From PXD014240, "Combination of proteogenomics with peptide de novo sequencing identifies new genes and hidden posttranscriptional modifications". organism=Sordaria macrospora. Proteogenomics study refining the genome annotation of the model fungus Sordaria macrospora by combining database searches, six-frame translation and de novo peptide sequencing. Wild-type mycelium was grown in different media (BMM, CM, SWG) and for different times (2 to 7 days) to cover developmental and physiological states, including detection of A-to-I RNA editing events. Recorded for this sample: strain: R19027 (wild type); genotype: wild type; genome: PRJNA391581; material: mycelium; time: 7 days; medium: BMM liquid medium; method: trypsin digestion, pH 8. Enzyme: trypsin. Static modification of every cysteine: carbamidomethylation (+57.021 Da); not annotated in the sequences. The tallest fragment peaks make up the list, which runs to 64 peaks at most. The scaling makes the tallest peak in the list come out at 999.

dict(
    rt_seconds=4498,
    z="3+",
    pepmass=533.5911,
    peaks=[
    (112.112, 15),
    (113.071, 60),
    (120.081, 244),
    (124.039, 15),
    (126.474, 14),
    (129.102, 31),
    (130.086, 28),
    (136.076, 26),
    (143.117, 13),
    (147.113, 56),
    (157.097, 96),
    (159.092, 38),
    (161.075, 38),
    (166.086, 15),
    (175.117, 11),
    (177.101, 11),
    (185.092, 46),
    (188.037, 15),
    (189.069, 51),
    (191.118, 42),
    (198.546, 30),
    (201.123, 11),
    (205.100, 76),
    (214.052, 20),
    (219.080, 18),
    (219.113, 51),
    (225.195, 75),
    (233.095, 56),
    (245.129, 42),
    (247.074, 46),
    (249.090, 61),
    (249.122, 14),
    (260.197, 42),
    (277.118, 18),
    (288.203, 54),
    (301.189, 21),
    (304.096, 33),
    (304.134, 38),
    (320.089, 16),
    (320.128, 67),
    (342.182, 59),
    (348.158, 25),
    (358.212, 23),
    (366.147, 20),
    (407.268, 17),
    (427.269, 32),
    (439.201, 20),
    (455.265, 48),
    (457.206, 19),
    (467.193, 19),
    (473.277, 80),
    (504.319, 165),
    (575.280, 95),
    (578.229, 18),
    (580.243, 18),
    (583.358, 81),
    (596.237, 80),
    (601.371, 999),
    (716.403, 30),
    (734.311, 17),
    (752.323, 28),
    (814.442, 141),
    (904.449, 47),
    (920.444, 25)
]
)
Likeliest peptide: TM[Oxidation]AFEVGMDPPFLK - 99%
Theoretical neutral mass: 1597.7520 Da; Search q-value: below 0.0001; From protein: Phosphoketolase (SMACR_06396, A0A8S8ZI62); Location: 790-803; Taxon: Sordaria macrospora; Stretches of unproven order: T1-M2
Interpreted peaks: 120.081 F immonium, 129.102 y1-H2O, 130.086 y1-NH3, 147.113 y1, 157.097 int VG, 161.075 int GM-CO, 185.092 b2-CH4SO, 189.069 int GM, 191.118 int AF-CO, 219.080 int M[Oxidation]A, 219.113 int AF, 245.129 int PF, 247.074 int MD, 249.090 b2, 249.122 int FE-CO, 260.197 y2, 277.118 int FE, 301.189 y5++, 304.096 int GMD, 320.128 b3, 342.182 int PPF, 348.158 int AFE, 358.212 int PFL, 366.147 int M[Oxidation]AF, 407.268 y3, 439.201 a4, 455.265 int PPFL, 457.206 int DPPF, 467.193 b4, 504.319 y4, 578.229 b5-H2O, 596.237 b5, 601.371 y5, 716.403 y6, 734.311 b7-H2O, 752.323 b7, 904.449 y8